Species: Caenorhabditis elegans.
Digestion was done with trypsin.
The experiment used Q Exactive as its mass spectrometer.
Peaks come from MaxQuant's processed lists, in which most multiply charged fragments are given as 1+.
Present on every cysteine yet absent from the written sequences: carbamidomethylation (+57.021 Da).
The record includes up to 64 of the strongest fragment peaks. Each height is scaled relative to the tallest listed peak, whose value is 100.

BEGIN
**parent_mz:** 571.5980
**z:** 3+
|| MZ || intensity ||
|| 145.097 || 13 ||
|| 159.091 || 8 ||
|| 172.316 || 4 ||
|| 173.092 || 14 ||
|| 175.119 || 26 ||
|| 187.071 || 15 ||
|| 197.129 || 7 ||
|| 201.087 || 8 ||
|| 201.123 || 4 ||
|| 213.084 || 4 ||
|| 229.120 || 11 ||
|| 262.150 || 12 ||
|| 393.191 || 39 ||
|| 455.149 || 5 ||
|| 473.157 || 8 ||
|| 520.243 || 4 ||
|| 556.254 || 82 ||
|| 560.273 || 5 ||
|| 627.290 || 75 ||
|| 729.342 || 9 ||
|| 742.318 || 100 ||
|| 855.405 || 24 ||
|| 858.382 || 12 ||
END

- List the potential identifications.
  * TAEQLDAELDAYMSR [near certain, 99%]

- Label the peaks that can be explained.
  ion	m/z
a2	145.10
b2	173.09
y1	175.12
DA internal	187.07
AE internal	201.09
LD-CO internal	201.12
LD internal	229.12
y2	262.15
y3	393.19
y4	556.25
y5	627.29
b7	729.34
y6	742.32
y7	855.41
b8	858.38

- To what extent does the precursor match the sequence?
  Against the calculated m/z of 571.5980, the error is -0.1 ppm.

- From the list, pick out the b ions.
  b2, b7 and b8.